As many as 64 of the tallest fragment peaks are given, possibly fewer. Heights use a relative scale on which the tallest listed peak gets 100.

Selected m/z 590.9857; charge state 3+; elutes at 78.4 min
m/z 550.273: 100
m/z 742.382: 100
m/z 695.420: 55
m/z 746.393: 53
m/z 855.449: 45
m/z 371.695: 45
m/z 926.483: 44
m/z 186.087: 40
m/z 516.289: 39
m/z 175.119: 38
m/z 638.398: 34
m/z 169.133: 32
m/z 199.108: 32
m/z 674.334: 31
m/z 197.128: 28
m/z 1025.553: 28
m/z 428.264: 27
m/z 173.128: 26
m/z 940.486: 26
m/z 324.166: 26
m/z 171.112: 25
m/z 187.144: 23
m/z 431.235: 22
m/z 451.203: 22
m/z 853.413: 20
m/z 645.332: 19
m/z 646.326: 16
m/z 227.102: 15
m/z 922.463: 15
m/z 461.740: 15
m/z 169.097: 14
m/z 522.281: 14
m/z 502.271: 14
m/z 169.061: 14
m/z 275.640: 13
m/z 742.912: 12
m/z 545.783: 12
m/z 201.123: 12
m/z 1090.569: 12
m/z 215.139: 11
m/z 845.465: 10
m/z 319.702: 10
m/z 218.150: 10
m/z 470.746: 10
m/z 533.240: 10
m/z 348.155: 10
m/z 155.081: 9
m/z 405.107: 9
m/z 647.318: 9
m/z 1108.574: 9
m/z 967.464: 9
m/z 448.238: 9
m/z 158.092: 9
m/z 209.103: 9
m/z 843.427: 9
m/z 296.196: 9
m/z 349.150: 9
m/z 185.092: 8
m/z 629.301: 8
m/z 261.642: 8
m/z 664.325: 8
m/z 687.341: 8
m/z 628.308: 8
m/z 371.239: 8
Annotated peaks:
175.12,y1+ +R
371.24,y3+ +PV
428.26,y4+ +G
638.40,y6+ +PL
319.70,y6++
695.42,y7+ +G
855.45,y8+ +C(cam)
926.48,y9+ +A
1025.55,y10+ +V
209.10,b2+ +HA
451.20,b5+ +GQG
550.27,b6+ +V
275.64,b6++
647.32,b7+ +P
324.17,b7++
746.39,b8+ +V
845.47,b9+ +V
158.09,y1-NH3+
533.24,b6-NH3+
522.28,a6+
296.20,int(VPV)
Proposed sequence: HAGQGVPVVAC(cam)GPLGPVR - secure, 99%
Theoretical neutral mass: 1769.9359 Da
Explained intensity: 41%
Bonds covered: 12 of 17
Source protein: 2-dehydro-3-deoxygalactonokinase, putative (SPO0785, Q5LVB7)
Observed mass: 1769.935 Da
Probably co-isolated: ANYTTLPAPTPEGGLNR [z=3] - b2+ 186.09, b3+ 349.15, y5+ 516.29, y6+ 645.33, b6+ 664.33, y7+ 742.38, y8+ 843.43, y9+ 940.49, y11+ 1108.57

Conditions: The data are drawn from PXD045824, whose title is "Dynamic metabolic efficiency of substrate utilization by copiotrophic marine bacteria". Species in the dataset: Alteromonas macleodii and Ruegeria pomeroyi DSS-3. Conditions of this sample: strain: DSS-3; material: cells; medium: acetate. The proteins underwent trypsin digestion. Spectra were acquired on Orbitrap Fusion.